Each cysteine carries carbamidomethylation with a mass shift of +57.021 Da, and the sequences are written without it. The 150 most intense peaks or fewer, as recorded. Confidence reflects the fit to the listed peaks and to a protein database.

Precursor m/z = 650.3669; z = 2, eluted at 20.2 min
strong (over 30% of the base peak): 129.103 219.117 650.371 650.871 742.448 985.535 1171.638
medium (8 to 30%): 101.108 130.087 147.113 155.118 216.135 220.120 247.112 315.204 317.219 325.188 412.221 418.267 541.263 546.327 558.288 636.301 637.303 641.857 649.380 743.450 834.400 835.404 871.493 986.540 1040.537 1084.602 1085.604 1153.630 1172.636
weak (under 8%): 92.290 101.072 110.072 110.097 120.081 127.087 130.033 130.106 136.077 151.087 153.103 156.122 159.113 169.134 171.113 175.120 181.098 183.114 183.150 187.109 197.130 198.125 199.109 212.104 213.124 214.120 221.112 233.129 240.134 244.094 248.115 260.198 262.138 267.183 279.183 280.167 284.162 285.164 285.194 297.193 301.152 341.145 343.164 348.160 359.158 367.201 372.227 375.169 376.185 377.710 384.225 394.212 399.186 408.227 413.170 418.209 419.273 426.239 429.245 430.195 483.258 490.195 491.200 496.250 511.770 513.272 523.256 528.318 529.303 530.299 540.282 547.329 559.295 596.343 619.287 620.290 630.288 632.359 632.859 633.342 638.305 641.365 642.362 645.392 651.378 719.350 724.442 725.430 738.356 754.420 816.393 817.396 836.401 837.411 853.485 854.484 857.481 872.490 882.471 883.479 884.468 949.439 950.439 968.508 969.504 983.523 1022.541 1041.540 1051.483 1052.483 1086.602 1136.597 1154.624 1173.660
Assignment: KSVNEPVQTGLK - 99%
Modifications: none; Molecular formula: C56H98N16O19; Calculated mass: 1298.7194 Da; Precursor error: -0.1 ppm; Explained intensity: 68%; Backbone bonds with an ion: 11 of 11; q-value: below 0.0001; Precursor neutral mass: 1298.719 Da; Stretches of unproven order: none
Ions assigned: 101.072: imm. Q | 101.108: a1 | 129.103: y1-H2O | 130.087: y1-NH3 | 130.106: y1-H2O iso1 | 147.113: y1 | 159.113: int(SV-CO) | 169.134: int(PV-CO) | 171.113: int(GL) | 187.109: int(SV) | 197.130: int(PV) | 198.125: b2-H2O | 199.109: b2-NH3 | 214.120: int(VN) | 216.135: b2 | 244.094: int(NE) | 260.198: y2 | 297.193: b3-H2O | 301.152: int(SVN) | 315.204: b3 | 317.219: y3 | 325.188: int(PVQ) | 341.145: int(NEP) | 343.164: int(VNE) | 377.710: b7²⁺ | 412.221: b4-NH3 | 418.267: y4 | 419.273: y4 iso1 | 426.239: int(PVQT) | 429.245: b4 | 430.195: int(SVNE) | 483.258: b9-H2O²⁺ | 511.770: b10-H2O²⁺ | 528.318: y5-H2O | 529.303: y5-NH3 | 540.282: b5-H2O | 541.263: b5-NH3 | 546.327: y5 | 547.329: y5 iso1 | 558.288: b5 | 559.295: b5 iso1 | 596.343: int(PVQTGL) | 641.365: p-H2O²⁺ | 641.857: p-NH3²⁺ | 642.362: p-NH3²⁺ iso1 | 645.392: y6 | 650.371: p²⁺ | 650.871: p²⁺ iso1 | 651.378: p²⁺ iso2 | 724.442: y7-H2O | 742.448: y7 | 743.450: y7 iso1 | 754.420: b7 | 853.485: y8-H2O | 854.484: y8-H2O iso1 | 871.493: y8 | 872.490: y8 iso1 | 882.471: b8 | 883.479: b8 iso1 | 968.508: y9-NH3 | 969.504: y9-NH3 iso1 | 983.523: b9 | 985.535: y9 | 986.540: y9 iso1 | 1040.537: b10 | 1041.540: b10 iso1 | 1084.602: y10 | 1085.604: y10 iso1 | 1086.602: y10 iso2 | 1136.597: b11-NH3 | 1153.630: b11 | 1154.624: b11 iso1 | 1171.638: y11 | 1172.636: y11 iso1
Likely also present: M[Oxidation]VTDPTPYNDK, charge 2, m/z 648.79; its peaks: 247.112: b2 | 262.138: y2 | 348.160: b3 | 376.185: y3 | 636.301: y5 | 834.400: y7

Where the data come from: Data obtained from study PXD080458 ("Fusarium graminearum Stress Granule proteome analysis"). The sample under study is from Fusarium graminearum. Sample details: extract: stress granule-enriched fraction. Digestion protease: trypsin. Instrument = Q Exactive.